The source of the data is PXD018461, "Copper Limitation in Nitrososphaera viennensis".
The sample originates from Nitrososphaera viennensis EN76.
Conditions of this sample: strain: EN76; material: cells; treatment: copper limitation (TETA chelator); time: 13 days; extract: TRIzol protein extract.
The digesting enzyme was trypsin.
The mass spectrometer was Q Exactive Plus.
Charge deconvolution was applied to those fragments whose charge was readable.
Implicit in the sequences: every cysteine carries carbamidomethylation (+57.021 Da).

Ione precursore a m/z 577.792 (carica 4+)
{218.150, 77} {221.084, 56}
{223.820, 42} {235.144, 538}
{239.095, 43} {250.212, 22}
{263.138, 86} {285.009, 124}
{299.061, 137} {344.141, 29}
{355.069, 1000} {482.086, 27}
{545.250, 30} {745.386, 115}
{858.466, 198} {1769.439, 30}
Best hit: YVINTHSHFDHVLGNEQVAK, toss-up, 60%
Labelled peaks:
218.150	y2
745.386	y7
858.466	y8
263.138	b2
235.144	a2